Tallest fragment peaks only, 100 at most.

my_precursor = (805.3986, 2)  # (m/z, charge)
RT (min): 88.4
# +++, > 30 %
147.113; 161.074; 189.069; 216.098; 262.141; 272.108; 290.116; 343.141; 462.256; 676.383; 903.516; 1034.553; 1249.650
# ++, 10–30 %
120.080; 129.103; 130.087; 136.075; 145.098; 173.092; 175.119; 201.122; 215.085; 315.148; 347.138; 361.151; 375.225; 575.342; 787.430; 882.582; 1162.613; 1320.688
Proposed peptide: GMTASQMVQTLSLDK
Match probability: 99%
Modifications: none; Error: -1.5 ppm; Intensity explained: 90%; Bonds covered: 12 of 14; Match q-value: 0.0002; Protein match: Serpin B6 (Serpinb6a, A0ABK0LM84); Residues: 111-125; Species: Rattus norvegicus; Precursor neutral mass: 1608.783 Da; Stretches of unproven order: G1-M2, V8-Q9
Fragment matches: 147.113 [y1] | 262.141 [y2] | 375.225 [y3] | 462.256 [y4] | 575.342 [y5] | 676.383 [y6] | 903.516 [y8] | 1034.553 [y9] | 1162.613 [y10] | 1249.650 [y11] | 1320.688 [y12] | 189.069 [b2] | 290.116 [b3] | 361.151 [b4] | 129.103 [y1-H2O] | 130.087 [y1-NH3] | 787.430 [y7-NH3] | 272.108 [b3-H2O] | 343.141 [b4-H2O] | 161.074 [a2] | 145.098 [TA-CO internal] | 173.092 [TA internal] | 201.122 [LS internal] | 216.098 [SQ internal] | 347.138 [SQM internal]

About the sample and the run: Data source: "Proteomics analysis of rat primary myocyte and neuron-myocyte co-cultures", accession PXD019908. Sample species: Rattus norvegicus. The study asks how sympathetic neurons affect cardiomyocyte network dynamics and conduction, using neonatal rat cardiomyocyte monocultures and sympathetic stellate neuron–cardiomyocyte co-cultures. Label-free proteomics compared co-cultures with myocyte monocultures. Only the co-culture runs are in this set. Recorded for this sample: material: neonatal cardiomyocyte and sympathetic neuron co-culture cells; treatment: co-culture with sympathetic stellate neurons. The digesting enzyme was trypsin. The peptides were measured on Q Exactive.